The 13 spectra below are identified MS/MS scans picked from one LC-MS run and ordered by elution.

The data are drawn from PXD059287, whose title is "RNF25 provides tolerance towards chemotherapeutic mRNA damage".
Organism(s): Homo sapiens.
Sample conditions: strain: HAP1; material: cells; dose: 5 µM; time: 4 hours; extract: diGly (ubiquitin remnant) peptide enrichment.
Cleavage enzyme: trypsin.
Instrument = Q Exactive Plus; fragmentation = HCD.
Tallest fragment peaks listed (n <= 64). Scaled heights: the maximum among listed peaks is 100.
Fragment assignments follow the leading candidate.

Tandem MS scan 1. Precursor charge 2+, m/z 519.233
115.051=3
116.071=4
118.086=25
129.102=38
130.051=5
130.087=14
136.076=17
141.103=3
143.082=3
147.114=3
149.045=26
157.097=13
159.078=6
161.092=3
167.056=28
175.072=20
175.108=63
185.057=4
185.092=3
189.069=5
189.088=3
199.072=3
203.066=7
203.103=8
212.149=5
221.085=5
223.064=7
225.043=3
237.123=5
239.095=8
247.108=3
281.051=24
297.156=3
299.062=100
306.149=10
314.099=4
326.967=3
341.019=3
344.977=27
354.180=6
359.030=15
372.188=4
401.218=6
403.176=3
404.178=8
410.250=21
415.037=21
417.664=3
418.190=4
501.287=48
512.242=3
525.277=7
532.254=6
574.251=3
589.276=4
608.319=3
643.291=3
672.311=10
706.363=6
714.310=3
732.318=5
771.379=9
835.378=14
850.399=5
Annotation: 118.086 [y1]; 157.097 [y2-H2O]; 175.072 [a2]; 175.108 [y2]; 185.057 [b2-H2O]; 203.066 [b2]; 306.149 [y3]; 314.099 [b3-H2O]; 401.218 [K(gg)SA internal]; 532.254 [K(gg)SAM internal]; 574.251 [b4]; 706.363 [y6]; 714.310 [b6-H2O]; 732.318 [b6]
Sequences that fit: {"DSEK(gg)SAMGV": "confident, 99%"}
Order not shown by the fragments: D1-S2, S5-A6

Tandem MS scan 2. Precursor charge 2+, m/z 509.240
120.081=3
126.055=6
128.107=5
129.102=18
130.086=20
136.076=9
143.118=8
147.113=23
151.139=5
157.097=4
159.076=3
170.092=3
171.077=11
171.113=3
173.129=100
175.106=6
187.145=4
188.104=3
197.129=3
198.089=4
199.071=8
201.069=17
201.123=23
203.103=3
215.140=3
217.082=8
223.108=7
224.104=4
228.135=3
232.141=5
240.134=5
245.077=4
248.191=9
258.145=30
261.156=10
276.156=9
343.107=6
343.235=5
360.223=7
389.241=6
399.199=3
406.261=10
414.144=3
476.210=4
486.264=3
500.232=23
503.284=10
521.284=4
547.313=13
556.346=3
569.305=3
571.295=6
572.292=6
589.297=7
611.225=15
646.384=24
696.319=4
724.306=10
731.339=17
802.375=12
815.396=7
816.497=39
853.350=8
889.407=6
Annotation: 129.102 [y1-H2O]; 130.086 [y1-NH3]; 147.113 [y1]; 188.104 [a2]; 198.089 [b2-H2O]; 199.071 [b2-NH3]; 258.145 [y2-H2O]; 276.156 [y2]; 389.241 [y3]; 414.144 [AC[+125.0477]N internal]; 500.232 [precursor-H2O++]; 503.284 [y4]; 611.225 [b5-H2O]; 724.306 [b6-H2O]; 731.339 [y5]; 802.375 [y6]; 853.350 [b7-H2O]; 889.407 [y7]
Sequences that fit: {"QSAC[+125.0477]NLEK": "probable, 90%"}

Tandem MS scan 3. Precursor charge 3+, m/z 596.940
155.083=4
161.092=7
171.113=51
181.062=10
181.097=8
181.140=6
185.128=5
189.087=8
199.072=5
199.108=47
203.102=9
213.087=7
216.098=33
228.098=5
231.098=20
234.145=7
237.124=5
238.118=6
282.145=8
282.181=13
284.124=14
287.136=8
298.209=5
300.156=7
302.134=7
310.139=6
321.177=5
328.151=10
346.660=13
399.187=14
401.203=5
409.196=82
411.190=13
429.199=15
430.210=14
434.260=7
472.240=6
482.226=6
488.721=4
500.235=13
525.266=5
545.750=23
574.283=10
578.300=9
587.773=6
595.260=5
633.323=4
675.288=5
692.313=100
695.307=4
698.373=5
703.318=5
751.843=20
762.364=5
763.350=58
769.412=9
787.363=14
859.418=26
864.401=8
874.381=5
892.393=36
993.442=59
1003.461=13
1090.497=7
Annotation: 161.092 [y3++]; 199.072 [b2-NH3]; 216.098 [b2]; 234.145 [y2]; 287.136 [b3]; 321.177 [y3]; 434.260 [y4]; 703.318 [y12++]; 751.843 [y13++]; 787.363 [y14++]; 864.401 [y8]
Sequences that fit: {"SQAPC[+125.0477]ANKDEADLSSK": "probable, 90%"}

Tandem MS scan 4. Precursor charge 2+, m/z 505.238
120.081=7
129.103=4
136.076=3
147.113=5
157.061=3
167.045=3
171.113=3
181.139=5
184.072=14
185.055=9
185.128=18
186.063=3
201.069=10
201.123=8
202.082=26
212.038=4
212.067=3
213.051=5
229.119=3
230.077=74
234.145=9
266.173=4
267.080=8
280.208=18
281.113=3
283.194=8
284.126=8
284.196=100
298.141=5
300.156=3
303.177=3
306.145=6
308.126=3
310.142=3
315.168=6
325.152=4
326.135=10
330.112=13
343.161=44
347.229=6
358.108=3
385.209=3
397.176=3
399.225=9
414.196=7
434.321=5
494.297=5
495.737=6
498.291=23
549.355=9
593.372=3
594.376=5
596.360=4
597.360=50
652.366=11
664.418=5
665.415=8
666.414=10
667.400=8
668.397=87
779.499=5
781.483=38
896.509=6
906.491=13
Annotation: 120.081 [F immonium]; 129.103 [y1-H2O]; 147.113 [y1]; 201.069 [a1]; 234.145 [y2]; 330.112 [a2]; 347.229 [y3]; 358.108 [b2]; 494.297 [y4]; 652.366 [y6]
Sequences that fit: {"C[+125.0477]ESAFLSK": "probable, 90%"}

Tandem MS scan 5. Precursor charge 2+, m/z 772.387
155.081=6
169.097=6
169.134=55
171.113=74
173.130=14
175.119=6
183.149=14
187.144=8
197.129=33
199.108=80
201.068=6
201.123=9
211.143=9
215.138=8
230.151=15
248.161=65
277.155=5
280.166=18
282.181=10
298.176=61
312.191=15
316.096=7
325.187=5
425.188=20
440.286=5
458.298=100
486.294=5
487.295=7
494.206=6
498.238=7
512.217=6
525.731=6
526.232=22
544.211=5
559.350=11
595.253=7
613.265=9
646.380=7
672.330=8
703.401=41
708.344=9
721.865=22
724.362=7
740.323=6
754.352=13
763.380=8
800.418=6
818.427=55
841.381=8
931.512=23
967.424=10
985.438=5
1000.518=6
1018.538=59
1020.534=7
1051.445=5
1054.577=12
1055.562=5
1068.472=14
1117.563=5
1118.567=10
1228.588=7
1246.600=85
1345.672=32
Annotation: 169.134 [PV-CO internal]; 171.113 [a2]; 173.130 [SI-CO internal]; 183.149 [PI-CO internal]; 187.144 [IT-CO internal]; 197.129 [PV internal]; 199.108 [b2]; 201.123 [SI internal]; 211.143 [PI internal]; 215.138 [IT internal]; 230.151 [y2-H2O]; 248.161 [y2]; 280.166 [b3-H2O]; 298.176 [b3]; 312.191 [TPI internal]; 316.096 [C[+125.0477]S internal]; 425.188 [PVC[+125.0477] internal]; 440.286 [y4-H2O]; 458.298 [y4]; 498.238 [a4]; 512.217 [PVC[+125.0477]S internal]; 526.232 [b4]; 544.211 [C[+125.0477]SID internal]; 559.350 [y5]; 595.253 [b5-H2O]; 613.265 [b5]; 646.380 [y6]; 703.401 [y7]; 708.344 [b6-H2O]; 721.865 [y13++]; 763.380 [precursor-H2O++]; 800.418 [y8-H2O]; 818.427 [y8]; 841.381 [b7]; 931.512 [y9]; 967.424 [b9-H2O]; 985.438 [b9]; 1018.538 [y10]; 1068.472 [b10-H2O]; 1228.588 [y11-H2O]; 1246.600 [y11]; 1345.672 [y12]
Sequences that fit: {"TPVC[+125.0477]SIDGSTPITK": "probable, 90%"}

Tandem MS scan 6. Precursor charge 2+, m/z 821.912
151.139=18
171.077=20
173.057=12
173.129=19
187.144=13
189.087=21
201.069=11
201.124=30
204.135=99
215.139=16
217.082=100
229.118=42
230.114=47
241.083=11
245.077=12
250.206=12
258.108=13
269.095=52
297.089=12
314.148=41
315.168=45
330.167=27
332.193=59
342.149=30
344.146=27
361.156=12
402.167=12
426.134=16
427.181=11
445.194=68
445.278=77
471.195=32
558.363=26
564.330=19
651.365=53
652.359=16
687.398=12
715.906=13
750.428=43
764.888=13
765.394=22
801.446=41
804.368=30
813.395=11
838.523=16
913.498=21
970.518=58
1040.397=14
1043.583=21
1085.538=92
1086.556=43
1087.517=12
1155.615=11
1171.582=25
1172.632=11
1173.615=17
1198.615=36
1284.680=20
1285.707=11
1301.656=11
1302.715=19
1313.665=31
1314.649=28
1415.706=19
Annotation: 201.069 [a1]; 204.135 [y2]; 314.148 [a2]; 315.168 [y3-NH3]; 332.193 [y3]; 342.149 [b2]; 445.278 [y4]; 471.195 [b3]; 558.363 [y5]; 687.398 [y6]; 801.446 [y7]; 813.395 [precursor-NH3++]; 1043.583 [y8]; 1155.615 [y9-NH3]; 1172.632 [y9]; 1301.656 [y10]
Sequences that fit: {"C[+125.0477]LEEK[+114.0429]NEILQGK": "probable, 90%"}

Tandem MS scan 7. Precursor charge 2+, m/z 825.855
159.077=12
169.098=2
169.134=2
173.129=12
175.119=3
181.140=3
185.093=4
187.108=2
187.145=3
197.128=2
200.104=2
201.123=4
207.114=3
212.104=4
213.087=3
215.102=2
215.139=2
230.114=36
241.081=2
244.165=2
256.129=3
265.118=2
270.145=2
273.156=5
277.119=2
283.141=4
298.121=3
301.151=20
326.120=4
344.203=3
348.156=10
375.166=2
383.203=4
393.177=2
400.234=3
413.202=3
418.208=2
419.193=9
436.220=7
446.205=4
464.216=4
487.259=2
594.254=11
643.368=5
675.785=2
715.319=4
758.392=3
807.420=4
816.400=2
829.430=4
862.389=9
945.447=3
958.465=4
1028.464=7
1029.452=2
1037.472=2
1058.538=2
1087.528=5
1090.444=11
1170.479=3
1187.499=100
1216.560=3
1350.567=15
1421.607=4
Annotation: 159.077 [b2]; 175.119 [y1]; 185.093 [SP internal]; 200.104 [GAA internal]; 212.104 [b3-H2O]; 230.114 [b3]; 273.156 [a4]; 283.141 [b4-H2O]; 298.121 [PC[+125.0477]-CO internal]; 301.151 [b4]; 326.120 [PC[+125.0477] internal]; 383.203 [y3-NH3]; 400.234 [y3]; 436.220 [a5]; 446.205 [b5-H2O]; 464.216 [b5]; 487.259 [y4]; 594.254 [y8++]; 675.785 [y9++]; 715.319 [y5]; 862.389 [y6]; 1090.444 [y7]; 1170.479 [y8-NH3]; 1187.499 [y8]; 1350.567 [y9]; 1421.607 [y10]
Sequences that fit: {"TGAAYPC[+125.0477]FC[+125.0477]SPQR": "probable, 90%"}

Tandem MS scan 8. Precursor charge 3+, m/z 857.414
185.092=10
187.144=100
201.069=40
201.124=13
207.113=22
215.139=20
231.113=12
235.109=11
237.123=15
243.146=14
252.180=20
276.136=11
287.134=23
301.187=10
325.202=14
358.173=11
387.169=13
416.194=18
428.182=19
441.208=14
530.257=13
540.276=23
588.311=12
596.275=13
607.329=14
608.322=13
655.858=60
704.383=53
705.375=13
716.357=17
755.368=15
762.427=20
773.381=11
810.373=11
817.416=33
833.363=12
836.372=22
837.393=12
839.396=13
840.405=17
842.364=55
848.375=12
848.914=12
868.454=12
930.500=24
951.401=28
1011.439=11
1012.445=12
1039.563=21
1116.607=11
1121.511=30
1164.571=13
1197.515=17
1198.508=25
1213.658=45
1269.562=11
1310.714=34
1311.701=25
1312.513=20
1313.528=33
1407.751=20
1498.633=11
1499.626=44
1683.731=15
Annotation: 207.113 [a2]; 235.109 [b2]; 588.311 [y5]; 607.329 [y11++]; 655.858 [y12++]; 704.383 [y13++]; 716.357 [y6]; 817.416 [y7]; 930.500 [y8]; 1116.607 [y10]; 1213.658 [y11]; 1310.714 [y12]; 1407.751 [y13]
Sequences that fit: {"SFC[+125.0477]PGGTDSVSPPPSVITQENLGR": "probable, 90%"}

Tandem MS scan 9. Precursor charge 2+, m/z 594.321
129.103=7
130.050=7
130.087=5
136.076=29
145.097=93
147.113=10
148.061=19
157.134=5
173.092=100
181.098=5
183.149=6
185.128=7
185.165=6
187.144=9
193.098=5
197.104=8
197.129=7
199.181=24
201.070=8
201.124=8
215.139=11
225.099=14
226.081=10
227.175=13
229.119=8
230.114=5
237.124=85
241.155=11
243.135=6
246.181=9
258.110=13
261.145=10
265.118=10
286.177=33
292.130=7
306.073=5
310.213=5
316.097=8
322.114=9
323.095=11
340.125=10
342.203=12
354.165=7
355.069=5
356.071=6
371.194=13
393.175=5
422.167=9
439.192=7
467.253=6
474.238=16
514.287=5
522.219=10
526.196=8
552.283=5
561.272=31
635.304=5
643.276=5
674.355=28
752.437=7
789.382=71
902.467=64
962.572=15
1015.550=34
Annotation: 129.103 [y1-H2O]; 130.087 [y1-NH3]; 145.097 [a2]; 147.113 [y1]; 157.134 [AL-CO internal]; 173.092 [b2]; 185.128 [AL internal]; 199.181 [LL-CO internal]; 201.124 [IS internal]; 227.175 [LL internal]; 229.119 [LD internal]; 246.181 [y2]; 286.177 [b3]; 316.097 [SC[+125.0477] internal]; 342.203 [LLD internal]; 474.238 [y3]; 514.287 [b5]; 561.272 [y4]; 674.355 [y5]; 789.382 [y6]; 902.467 [y7]; 1015.550 [y8]
Sequences that fit: {"TALLDISC[+125.0477]VK": "probable, 90%"}

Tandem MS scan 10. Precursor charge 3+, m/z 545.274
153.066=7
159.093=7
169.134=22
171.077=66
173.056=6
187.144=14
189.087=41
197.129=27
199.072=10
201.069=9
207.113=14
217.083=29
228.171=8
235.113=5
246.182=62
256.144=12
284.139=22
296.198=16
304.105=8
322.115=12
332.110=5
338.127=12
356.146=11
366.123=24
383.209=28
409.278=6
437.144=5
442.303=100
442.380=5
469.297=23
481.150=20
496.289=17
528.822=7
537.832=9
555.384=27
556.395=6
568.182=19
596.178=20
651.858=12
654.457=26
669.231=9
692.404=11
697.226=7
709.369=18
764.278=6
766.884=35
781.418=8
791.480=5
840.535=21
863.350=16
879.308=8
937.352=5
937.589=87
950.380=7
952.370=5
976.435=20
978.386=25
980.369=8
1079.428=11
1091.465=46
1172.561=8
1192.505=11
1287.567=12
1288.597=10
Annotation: 159.093 [W immonium]; 169.134 [PV-CO internal]; 189.087 [a2]; 197.129 [PV internal]; 199.072 [b2-H2O]; 217.083 [b2]; 228.171 [y2-H2O]; 246.182 [y2]; 256.144 [PW-CO internal]; 284.139 [PW internal]; 296.198 [PVV internal]; 332.110 [b3]; 338.127 [C[+125.0477]H-CO internal]; 366.123 [C[+125.0477]H internal]; 383.209 [PWV internal]; 442.303 [y4]; 469.297 [y8++]; 481.150 [DC[+125.0477]H internal]; 496.289 [PWVL internal]; 537.832 [y9++]; 555.384 [y5]; 596.178 [DDC[+125.0477]H internal]; 651.858 [y10++]; 654.457 [y6]; 669.231 [a5]; 697.226 [b5]; 709.369 [y11++]; 766.884 [y12++]; 840.535 [y7]; 937.589 [y8]; 1079.428 [b8]; 1192.505 [b9]
Sequences that fit: {"TDDC[+125.0477]HPWVLPVVK": "probable, 90%"}

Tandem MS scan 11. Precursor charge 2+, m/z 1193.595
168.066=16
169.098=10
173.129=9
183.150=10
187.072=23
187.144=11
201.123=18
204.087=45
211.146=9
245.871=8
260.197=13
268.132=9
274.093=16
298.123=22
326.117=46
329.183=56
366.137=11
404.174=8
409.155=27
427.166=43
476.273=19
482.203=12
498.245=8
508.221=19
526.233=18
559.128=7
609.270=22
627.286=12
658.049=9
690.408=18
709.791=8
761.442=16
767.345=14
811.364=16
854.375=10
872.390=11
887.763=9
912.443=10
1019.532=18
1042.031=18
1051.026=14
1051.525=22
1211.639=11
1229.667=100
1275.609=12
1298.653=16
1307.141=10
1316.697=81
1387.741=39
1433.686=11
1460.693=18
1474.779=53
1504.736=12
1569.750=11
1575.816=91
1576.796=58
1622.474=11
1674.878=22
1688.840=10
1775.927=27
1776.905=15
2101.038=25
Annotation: 173.129 [TV-CO internal]; 183.150 [PL-CO internal]; 187.072 [b2]; 201.123 [TV internal]; 211.146 [PL internal]; 260.197 [y2]; 268.132 [b3-H2O]; 298.123 [PC[+125.0477]-CO internal]; 326.117 [PC[+125.0477] internal]; 409.155 [PC[+125.0477]T-H2O internal]; 427.166 [PC[+125.0477]T internal]; 476.273 [y4]; 526.233 [VPC[+125.0477]T internal]; 627.286 [PC[+125.0477]TVT internal]; 690.408 [y6]; 761.442 [y7]; 811.364 [b7]; 1019.532 [y9]; 1042.031 [y19-H2O++]; 1051.026 [y19++]; 1051.525 [y19++ isotope]; 1211.639 [y11-H2O]; 1229.667 [y11]; 1316.697 [y12]; 1387.741 [y13]; 1474.779 [y14]; 1575.816 [y15]; 1674.878 [y16]; 1775.927 [y17]; 2101.038 [y19]
Sequences that fit: {"GEVPC[+125.0477]TVTSASPLEEATLSELK": "probable, 90%"}

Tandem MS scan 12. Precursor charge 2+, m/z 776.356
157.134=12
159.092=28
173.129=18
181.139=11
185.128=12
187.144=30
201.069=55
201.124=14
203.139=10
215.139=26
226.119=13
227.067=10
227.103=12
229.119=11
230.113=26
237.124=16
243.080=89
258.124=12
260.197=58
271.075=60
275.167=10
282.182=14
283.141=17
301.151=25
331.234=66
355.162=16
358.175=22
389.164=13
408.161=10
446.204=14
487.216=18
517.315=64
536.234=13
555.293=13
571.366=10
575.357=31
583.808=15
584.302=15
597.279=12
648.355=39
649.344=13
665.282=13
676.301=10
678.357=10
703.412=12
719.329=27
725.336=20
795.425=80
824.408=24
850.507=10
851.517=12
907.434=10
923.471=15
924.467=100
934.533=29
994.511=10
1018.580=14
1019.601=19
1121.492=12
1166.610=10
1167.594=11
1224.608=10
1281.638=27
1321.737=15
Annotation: 157.134 [AL-CO internal]; 159.092 [W immonium]; 185.128 [AL internal]; 243.080 [a1]; 258.124 [WA internal]; 260.197 [y2]; 271.075 [b1]; 331.234 [y3]; 358.175 [DK[+114.0429] internal]; 389.164 [MWA internal]; 408.161 [EFM internal]; 487.216 [DK[+114.0429]E internal]; 517.315 [y4]; 536.234 [FMWA internal]; 583.808 [y8++]; 648.355 [y5]; 795.425 [y6]; 907.434 [y7-NH3]; 924.467 [y7]; 1166.610 [y8]; 1281.638 [y9]
Sequences that fit: {"[+42.0106]-C[+125.0477]DK[+114.0429]EFMWALK": "probable, 90%"}

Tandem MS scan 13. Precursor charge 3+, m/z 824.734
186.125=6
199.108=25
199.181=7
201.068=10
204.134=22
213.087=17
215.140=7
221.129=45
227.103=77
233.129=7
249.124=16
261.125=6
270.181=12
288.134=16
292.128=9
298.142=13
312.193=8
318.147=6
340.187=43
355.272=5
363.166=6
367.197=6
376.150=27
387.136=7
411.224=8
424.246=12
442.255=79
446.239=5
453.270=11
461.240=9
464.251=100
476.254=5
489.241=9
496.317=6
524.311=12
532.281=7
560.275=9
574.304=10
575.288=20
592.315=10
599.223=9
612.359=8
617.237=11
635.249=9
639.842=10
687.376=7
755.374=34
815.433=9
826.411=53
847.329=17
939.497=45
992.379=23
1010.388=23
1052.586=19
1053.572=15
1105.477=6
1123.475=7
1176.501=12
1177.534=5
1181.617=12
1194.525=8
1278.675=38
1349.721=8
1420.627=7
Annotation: 186.125 [y2-H2O]; 199.108 [TP internal]; 204.134 [y2]; 213.087 [PD internal]; 221.129 [a2]; 227.103 [PE internal]; 233.129 [PY-CO internal]; 249.124 [b2]; 261.125 [PY internal]; 292.128 [YQ internal]; 298.142 [APE internal]; 318.147 [PYG internal]; 340.187 [PEI internal]; 363.166 [AYQ internal]; 367.197 [y3]; 376.150 [PDY internal]; 387.136 [C[+125.0477]GT internal]; 411.224 [IAPE internal]; 446.239 [y4-H2O]; 453.270 [PEII internal]; 464.251 [y4]; 476.254 [IAYQ internal]; 524.311 [PEIIA internal]; 560.275 [PDYIA internal]; 575.288 [y5-NH3]; 592.315 [y5]; 617.237 [b5-H2O]; 635.249 [b5]; 639.842 [y11++]; 687.376 [PEIIAY internal]; 755.374 [y6]; 826.411 [y7]; 847.329 [b7]; 939.497 [y8]; 992.379 [b8-H2O]; 1010.388 [b8]; 1052.586 [y9]; 1105.477 [b9-H2O]; 1123.475 [b9]; 1176.501 [b10-H2O]; 1181.617 [y10]; 1194.525 [b10]; 1278.675 [y11]; 1349.721 [y12]; 1420.627 [b12]
Sequences that fit: {"TFC[+125.0477]GTPDYIAPEIIAYQPYGK": "probable, 90%"}